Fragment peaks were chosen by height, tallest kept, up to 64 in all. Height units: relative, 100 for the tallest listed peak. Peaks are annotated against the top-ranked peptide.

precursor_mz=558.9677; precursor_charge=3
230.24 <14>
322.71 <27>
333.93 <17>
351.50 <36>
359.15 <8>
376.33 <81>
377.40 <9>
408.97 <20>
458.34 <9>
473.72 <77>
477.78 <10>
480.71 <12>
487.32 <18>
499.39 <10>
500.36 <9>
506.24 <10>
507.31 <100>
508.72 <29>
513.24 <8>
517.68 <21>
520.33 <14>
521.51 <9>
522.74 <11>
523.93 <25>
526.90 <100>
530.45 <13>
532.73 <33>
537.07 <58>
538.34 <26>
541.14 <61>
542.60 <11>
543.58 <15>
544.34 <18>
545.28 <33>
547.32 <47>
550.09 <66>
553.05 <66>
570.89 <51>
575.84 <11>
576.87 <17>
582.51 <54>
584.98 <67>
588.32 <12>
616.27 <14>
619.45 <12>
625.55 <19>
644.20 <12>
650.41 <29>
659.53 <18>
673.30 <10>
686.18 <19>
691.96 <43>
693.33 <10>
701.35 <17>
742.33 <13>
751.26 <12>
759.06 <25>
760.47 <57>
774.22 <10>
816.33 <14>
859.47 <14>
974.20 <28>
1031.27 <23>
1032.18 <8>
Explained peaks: 376.33 y1 +K(+229.16) | 507.31 y2 +M | 644.20 y3 +H | 322.71 y3²⁺ | 701.35 y4 +G | 816.33 y5 +D | 458.34 y6²⁺ +V | 530.45 y8²⁺ +GS | 616.27 b4 | 673.30 b5 +G | 760.47 b6 +S | 859.47 b7 +V | 584.98 b10²⁺ +DGH | 553.05 precursor-H2O³⁺ | 377.40 y1 isotope
Best match: (+229.16)-EGTVGSVDGHMK(+229.16) (prob. 0.99)
Elemental formula: C65[13C]8H121N17[15N]2O23S | Error: +0.0 ppm | From protein: DNA-directed RNA polymerase III subunit RPC6 (POLR3F, Q9H1D9) | Residues: 257-268 | Protein's organism: Homo sapiens | Measured neutral mass: 1673.881 Da | Residues the ladder does not order: E1-V4

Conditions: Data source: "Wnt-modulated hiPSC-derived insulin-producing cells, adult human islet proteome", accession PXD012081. The biological source of the sample is Homo sapiens. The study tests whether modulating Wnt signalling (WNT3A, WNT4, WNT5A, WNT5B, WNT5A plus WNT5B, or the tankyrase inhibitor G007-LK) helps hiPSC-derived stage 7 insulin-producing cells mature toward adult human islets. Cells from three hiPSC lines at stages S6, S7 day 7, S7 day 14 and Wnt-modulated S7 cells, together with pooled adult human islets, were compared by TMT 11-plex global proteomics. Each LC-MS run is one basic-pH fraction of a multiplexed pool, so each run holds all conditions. Conditions of this sample: run type: fraction series; material: hiPSC-derived pancreatic endocrine cells and adult pancreatic islets (mixed in TMT pool); extract: basic pH reversed-phase peptide fraction. Proteins were proteolysed with trypsin. Data were collected with CID fragmentation on Orbitrap Fusion. Low-resolution MS/MS; allow 0.5 m/z on fragment masses.